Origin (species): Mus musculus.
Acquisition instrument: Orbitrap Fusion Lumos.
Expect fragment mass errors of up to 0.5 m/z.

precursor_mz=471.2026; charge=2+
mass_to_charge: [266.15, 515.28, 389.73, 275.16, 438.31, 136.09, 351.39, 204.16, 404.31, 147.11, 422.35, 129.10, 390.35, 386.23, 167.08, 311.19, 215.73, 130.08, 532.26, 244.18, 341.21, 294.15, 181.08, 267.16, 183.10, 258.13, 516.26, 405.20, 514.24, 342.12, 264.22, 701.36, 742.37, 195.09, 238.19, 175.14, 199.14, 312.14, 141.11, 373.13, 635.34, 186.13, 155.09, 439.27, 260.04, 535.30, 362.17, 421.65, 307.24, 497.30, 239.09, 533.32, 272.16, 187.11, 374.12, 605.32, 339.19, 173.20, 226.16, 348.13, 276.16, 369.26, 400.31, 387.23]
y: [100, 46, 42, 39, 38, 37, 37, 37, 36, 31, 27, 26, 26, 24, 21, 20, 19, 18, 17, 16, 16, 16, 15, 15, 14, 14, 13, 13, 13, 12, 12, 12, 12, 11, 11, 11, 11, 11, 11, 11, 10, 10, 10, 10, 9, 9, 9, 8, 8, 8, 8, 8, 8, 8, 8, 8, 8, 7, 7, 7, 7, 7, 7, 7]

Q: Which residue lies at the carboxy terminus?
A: It is lysine (K).

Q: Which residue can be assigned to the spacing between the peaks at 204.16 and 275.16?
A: The observed gap, 71.00, agrees with the residue mass of alanine (A), 71.04.

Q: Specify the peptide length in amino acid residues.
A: 8 residues.

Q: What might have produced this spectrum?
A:
1. ES[+79.9663]LQEAGK, probability 0.99

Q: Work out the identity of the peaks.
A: 129.10 (y1-H2O); 147.11 (y1); 186.13 (y2-H2O); 199.14 (b2-H3PO4); 204.16 (y2); 275.16 (y3); 386.23 (y4-H2O); 404.31 (y4); 405.20 (y4 iso1); 422.35 (p-H3PO4++); 514.24 (y5-H2O); 515.28 (y5-NH3); 516.26 (y5-NH3 iso1); 532.26 (y5); 533.32 (y5 iso1)

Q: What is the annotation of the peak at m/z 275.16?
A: mz=275.16; ion=y3; description=the last 3 residues (AGK), charge 1+

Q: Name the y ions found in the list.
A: y1, y2, y3, y4 and y5.

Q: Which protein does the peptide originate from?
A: Monocarboxylate transporter 1 (Slc16a1, P53986), residues 212 to 219.